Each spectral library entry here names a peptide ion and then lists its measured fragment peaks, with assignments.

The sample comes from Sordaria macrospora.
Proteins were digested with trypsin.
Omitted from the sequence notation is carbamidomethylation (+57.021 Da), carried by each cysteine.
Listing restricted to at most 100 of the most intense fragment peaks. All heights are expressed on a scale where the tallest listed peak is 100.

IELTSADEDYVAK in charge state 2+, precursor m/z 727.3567
```text
102.053;3%
112.087;1%
120.081;2%
129.102;8% y1-H2O
136.076;3% Y immonium
142.123;3%
147.113;6% y1
157.108;1%
159.076;1% int. SA
161.092;1% int. TS-CO
169.133;1%
171.076;2% int. TS-H2O
175.119;6%
183.149;1%
187.072;1% int. AD
187.144;8%
189.088;1% int. TS
197.129;5%
199.181;1%
201.123;2% y2-NH3
211.143;2%
215.139;67% a2
218.150;10% y2
219.080;1%
242.113;1%
243.134;100% b2
245.077;2% int. DE
254.150;1%
259.165;3%
266.153;1%
284.161;4%
303.177;10%
308.160;2%
317.217;7% y3
326.171;5% int. ELT-H2O
332.165;1%
344.182;3% int. ELT
356.218;11% b3
360.106;3% int. DED
375.148;1% int. TSAD
395.193;2%
408.139;1% int. EDY
413.202;1%
431.142;1% int. ADED
439.257;3% b4-H2O
457.264;4% b4
480.281;13% y4
500.163;3%
518.173;3%
523.165;2% int. DEDY
594.208;2%
595.310;7% y5
597.307;2%
601.208;1%
622.241;2%
663.230;3%
681.236;4%
693.274;2%
718.889;10%
724.351;13% y6
762.296;1%
764.284;3%
780.303;3%
782.290;3%
839.378;21% y7
851.343;1%
859.516;1%
863.336;1%
877.360;1%
881.355;2%
895.368;2%
910.417;24% y8
924.390;1%
952.395;2%
976.427;1%
979.434;3% y9-H2O
997.447;56% y9
1022.582;2%
1051.509;1%
1058.518;1%
1062.469;1%
1071.505;1%
1080.498;2%
1096.509;2%
1097.521;3%
1098.496;58% y10
1108.487;2%
1109.520;1%
1122.530;1%
1123.659;2%
1150.611;1%
1151.631;10%
1184.616;1%
1193.556;4% y11-H2O
1211.576;39% y11
1279.673;2%
1297.687;5%
1322.611;3% y12-H2O
1340.609;5% y12
1394.734;1%
```
Reliability: very high

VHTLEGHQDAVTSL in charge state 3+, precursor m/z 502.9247
```text
110.069;36% H immonium
120.081;13%
129.102;34%
130.086;8%
132.102;74% y1
136.076;49%
147.113;12%
155.117;6%
161.092;7%
166.061;29%
171.076;10%
173.129;30%
175.119;14%
183.113;5%
185.092;3%
187.144;4%
189.086;16%
199.180;3%
200.139;3%
201.124;20% y2-H2O
209.139;12% a2
217.081;8%
218.150;9%
219.134;68% y2
220.108;24%
237.131;100% b2
244.093;5%
245.075;5%
246.127;9%
258.145;6%
284.160;17%
299.061;5%
301.792;6%
315.129;7% int. QDA
317.176;7%
320.173;5% b3-H2O
338.183;17% b3
385.187;3%
450.212;6%
451.207;4%
452.225;10%
460.207;7%
474.301;9%
486.215;3%
486.720;7%
495.728;7%
500.234;18% b9-H2O++
500.737;35% b9-NH3++
509.240;26% b9++
509.744;51%
522.258;10%
527.744;3%
530.760;6%
531.261;9%
534.285;6%
535.756;15% b10-H2O++
536.256;33% b10-NH3++
544.759;31% b10++
545.260;61%
563.299;5%
575.352;30%
580.301;6% b5
585.790;8% b11-NH3++
586.775;5%
594.798;12%
598.286;7%
613.779;4%
622.303;18%
627.308;13% y12-NH3++
636.315;16% b12-NH3++
666.317;5%
674.420;5%
681.295;3%
696.346;5%
703.349;5%
715.344;5%
756.385;5% b7-H2O
761.343;8%
774.393;3% b7
775.454;11%
778.360;9%
781.347;18%
824.395;4%
840.413;6%
841.427;7%
852.382;29%
878.402;7%
884.430;3% b8-H2O
933.448;4%
951.448;19%
989.446;21%
1017.460;4% b9
1026.445;3%
1034.490;3%
1035.499;13%
1089.506;11%
1142.576;9%
1153.546;4%
1160.576;14%
1188.574;3%
```
Reliability: very high

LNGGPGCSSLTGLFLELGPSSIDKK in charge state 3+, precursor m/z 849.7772
```text
183.110;7%
200.139;4% a2
211.108;5% b2-NH3
215.139;4% int. LT
228.135;12% b2
229.092;4% int. NGG
233.164;6% int. LF-CO
243.134;6% int. LE
261.161;6% int. LF
275.208;17% y2
285.156;6% b3
286.153;2%
297.156;5%
301.787;2%
315.114;3% int. PGC
324.166;2% b4-H2O
325.151;3% b4-NH3
342.176;4% b4
366.139;2%
387.720;5% y7++
390.196;3%
416.230;2% y8++
429.156;2%
500.234;2% int. PSSID
503.314;2% y4
535.262;2%
557.255;5%
560.303;2%
590.348;7% y5
628.329;4% int. PSSIDK
639.250;4% b7-NH3
670.341;2%
672.825;2%
685.343;7%
703.326;2%
736.051;3%
736.388;21%
736.714;2%
755.394;4%
774.434;49% y7
799.354;2%
813.447;2% y8-H2O
831.456;100% y8
873.400;7%
903.493;5%
913.479;2%
930.453;3%
944.543;58% y9
946.508;6% y18++
947.022;13%
970.432;3%
1002.490;2%
1003.482;3%
1020.466;5%
1021.482;2%
1026.521;2% y19++
1027.029;8%
1027.502;3%
1055.033;2% y20++
1055.564;15% y10-H2O
1059.528;2%
1066.454;2%
1073.579;45% y10
1083.476;18% b12-H2O
1085.452;2%
1095.065;3% y21-NH3++
1095.545;2%
1101.509;9% b12
1102.493;5%
1103.592;9% y21++
1104.076;33%
1104.529;8%
1132.588;9%
1133.567;2%
1139.551;9%
1160.588;5% y23++
1161.099;18%
1179.533;3%
1186.668;20% y11
1187.659;20%
1196.565;9% b13-H2O
1198.541;2%
1214.565;11%
1214.594;3% b13
1218.107;2%
1240.998;2%
1244.582;2%
1262.606;2%
1333.741;18% y12
1343.625;2% b14-H2O
1344.616;6% b14-NH3
1361.648;3% b14
1446.794;2% y13
1447.816;2%
1503.838;10% y14
1504.807;9%
1604.846;8%
1605.894;13%
1718.951;3%
1805.963;2%
```
Reliability: very high

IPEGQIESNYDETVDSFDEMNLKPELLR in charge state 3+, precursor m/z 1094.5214
```text
227.096;7%
245.077;4% int. DE
284.123;6% int. PEG
288.202;3% y2
297.120;1% int. EGQ-H2O
299.172;2% int. GQI
301.150;3%
301.839;1%
315.130;1% int. EGQ
316.152;1% int. TVD
328.114;3% int. DET-H2O
340.186;5% b3
346.124;1% int. DET
397.210;2% b4
401.286;5% y3
408.139;1% int. YDE
412.182;16% int. PEGQ
414.235;4%
465.162;2% int. DSFD
490.169;1%
491.804;2% y8++
497.269;3% a5
507.255;1% b5-H2O
508.238;3% b5-NH3
525.266;22% b5
610.352;9% y5-NH3
627.383;100% y5
638.352;15% b6
654.308;8% int. PEGQIE
738.828;3%
752.891;2% y12++
755.474;30% y6
767.396;13% b7
779.345;3%
779.859;1%
820.328;1%
837.354;2%
854.423;2% b8
855.391;1%
868.559;13% y7
954.476;4%
965.568;3% y8-NH3
968.467;7% b9
982.603;20% y8
990.511;2%
1018.469;4%
1019.004;5%
1019.428;1%
1056.832;2% y27+++
1057.153;33%
1088.845;5% parent-NH3+++
1089.163;5%
1113.646;15% y9
1114.632;5%
1131.534;6% b10
1132.523;3%
1133.477;5%
1158.037;5%
1214.559;1% y20++
1215.065;5%
1224.674;1% y10-H2O
1242.685;23% y10
1246.549;7% b11
1258.067;4% y21++
1258.582;13%
1263.511;2%
1314.079;5% y22-NH3++
1322.617;7% y22++
1323.108;17% y22++ isotope
1340.691;3% y11-NH3
1357.712;26% y11
1375.590;11% b12
1379.139;3% y23++
1379.633;13%
1434.675;2% y24-NH3++
1435.144;1%
1441.612;1%
1443.667;3%
1458.625;14% b13-H2O
1463.647;2%
1471.686;1% y25++
1472.171;9%
1476.617;5%
1504.787;8% y12
1527.723;2%
1536.689;6%
1558.664;1% b14-NH3
1575.709;4% b14
1585.221;1%
1591.813;29% y13
1688.768;3%
1690.734;9% b15
1706.831;34% y14
1760.730;1% b16-NH3
1805.872;6%
1806.898;4%
1905.899;4%
2150.988;10%
2151.018;1% y18
3150.417;12% y27-H2O
```
Reliability: very high